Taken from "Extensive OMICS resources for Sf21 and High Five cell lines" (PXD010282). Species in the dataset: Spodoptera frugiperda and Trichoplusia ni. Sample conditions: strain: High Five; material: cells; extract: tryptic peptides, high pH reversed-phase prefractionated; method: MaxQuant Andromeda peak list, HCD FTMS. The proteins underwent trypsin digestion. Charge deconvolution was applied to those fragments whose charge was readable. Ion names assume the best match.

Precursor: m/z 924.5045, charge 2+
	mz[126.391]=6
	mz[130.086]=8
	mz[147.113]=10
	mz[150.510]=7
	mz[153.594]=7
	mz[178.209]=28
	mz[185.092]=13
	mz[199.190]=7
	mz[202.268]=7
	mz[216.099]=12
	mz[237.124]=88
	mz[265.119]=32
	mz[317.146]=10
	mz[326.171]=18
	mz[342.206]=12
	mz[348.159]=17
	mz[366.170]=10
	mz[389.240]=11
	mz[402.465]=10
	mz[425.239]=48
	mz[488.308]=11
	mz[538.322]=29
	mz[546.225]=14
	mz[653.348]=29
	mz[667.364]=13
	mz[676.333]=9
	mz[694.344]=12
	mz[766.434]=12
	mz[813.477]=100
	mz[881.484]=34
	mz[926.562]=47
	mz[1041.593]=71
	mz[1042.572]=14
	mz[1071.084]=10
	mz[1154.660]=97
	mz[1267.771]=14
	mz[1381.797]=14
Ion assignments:
813.477  y7
1154.660  y10
237.124  a2
1041.593  y9
425.239  DLPV internal
926.562  y8
265.119  b2
538.322  PVEVI internal
326.171  DLP internal
348.159  b3-H2O
1381.797  y12
1267.771  y11
694.344  b6
342.206  ILD internal
216.099  TN internal
488.308  y4
389.240  y3
147.113  y1
317.146  TTN internal
366.170  b3
676.333  b6-H2O
130.086  y1-NH3
Sequence: TYTTNILDLPVEVIEK
Probability: 50%
Not ruled out: TYTTNLLDLPVEVIEK (50%)
These differ only by I and L, which have the same mass.